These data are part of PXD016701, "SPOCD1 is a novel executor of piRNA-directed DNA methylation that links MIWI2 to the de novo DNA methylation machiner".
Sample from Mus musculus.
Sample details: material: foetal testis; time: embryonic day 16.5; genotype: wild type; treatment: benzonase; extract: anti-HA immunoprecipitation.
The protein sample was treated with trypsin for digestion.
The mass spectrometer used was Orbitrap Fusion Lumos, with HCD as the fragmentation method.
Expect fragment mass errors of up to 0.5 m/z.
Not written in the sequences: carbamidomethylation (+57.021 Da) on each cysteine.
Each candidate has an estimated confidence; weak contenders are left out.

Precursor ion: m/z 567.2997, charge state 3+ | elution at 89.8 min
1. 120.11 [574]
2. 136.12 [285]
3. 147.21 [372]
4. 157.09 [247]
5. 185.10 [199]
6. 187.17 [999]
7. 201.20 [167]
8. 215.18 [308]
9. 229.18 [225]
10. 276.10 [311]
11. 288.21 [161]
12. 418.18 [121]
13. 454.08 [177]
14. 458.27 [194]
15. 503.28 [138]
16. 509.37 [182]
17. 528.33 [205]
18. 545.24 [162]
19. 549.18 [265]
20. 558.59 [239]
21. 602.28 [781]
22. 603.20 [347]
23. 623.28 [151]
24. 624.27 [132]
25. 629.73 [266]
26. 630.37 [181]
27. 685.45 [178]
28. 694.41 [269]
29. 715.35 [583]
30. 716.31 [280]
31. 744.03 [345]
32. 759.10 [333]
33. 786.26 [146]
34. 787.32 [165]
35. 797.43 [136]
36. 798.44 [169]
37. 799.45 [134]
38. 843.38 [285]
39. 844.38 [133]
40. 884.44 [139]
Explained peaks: 288.21 -> y2 +LR, 201.20 -> y3(2+) +I, 787.32 -> y7, 884.44 -> y8 +P, 623.28 -> y12(2+), 786.26 -> y15(2+) +ETP, 759.10 -> b7, 549.18 -> b11(2+), 157.09 -> y1-H2O
Peptide call: QETPTTTGPALSDILR, firm
Modified residues: none; Monoisotopic mass: 1698.8788 Da; Error: -0.9 ppm; Matched intensity: 17%; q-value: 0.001; Protein match: Protein FAM83E (Fam83e, Q80XS7); Taxon: Mus musculus; Residues whose order the peaks leave open: E2-P4, A10-L11, S12-D13, L15-R16